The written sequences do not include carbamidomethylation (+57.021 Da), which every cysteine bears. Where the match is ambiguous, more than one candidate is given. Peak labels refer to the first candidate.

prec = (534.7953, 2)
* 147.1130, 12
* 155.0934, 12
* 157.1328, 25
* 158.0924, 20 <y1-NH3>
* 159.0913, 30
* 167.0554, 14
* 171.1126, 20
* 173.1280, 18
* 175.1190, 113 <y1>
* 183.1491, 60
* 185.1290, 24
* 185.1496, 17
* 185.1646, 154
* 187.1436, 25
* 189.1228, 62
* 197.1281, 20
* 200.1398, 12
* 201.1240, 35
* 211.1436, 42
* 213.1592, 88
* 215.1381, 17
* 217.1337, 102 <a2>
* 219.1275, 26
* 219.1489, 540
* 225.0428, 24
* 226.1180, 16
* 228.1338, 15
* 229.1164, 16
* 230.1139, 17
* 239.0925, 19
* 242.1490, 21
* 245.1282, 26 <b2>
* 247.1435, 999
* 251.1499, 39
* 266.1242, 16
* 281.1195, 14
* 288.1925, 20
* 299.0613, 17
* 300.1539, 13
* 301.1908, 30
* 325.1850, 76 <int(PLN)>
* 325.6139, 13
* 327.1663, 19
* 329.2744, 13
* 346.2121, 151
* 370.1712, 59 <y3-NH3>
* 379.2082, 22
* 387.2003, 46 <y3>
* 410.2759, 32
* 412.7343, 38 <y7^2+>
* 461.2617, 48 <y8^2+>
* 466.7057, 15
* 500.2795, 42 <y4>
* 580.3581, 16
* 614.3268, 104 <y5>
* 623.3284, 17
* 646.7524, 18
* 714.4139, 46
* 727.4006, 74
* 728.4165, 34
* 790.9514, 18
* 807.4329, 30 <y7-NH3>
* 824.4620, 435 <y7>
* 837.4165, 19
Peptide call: FPPLNLPDR (prob. 0.99)
Explained intensity: 27%
Bonds covered: 6 of 8
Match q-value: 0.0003
Order taken from the database: P3-L4, P7-D8

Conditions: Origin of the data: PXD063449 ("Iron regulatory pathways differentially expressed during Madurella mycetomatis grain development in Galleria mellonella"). Biological source: Madurella mycetomatis. Sample conditions: strain: MM55; material: mycelia; treatment: iron limitation; time: 7 days; medium: iron-deplete yeast nitrogen base with glucose and glutamine, pH 6.5; extract: SDS lysate, FASP tryptic digest. Protease used: trypsin. The mass spectrometer used was Q Exactive, with HCD as the fragmentation method.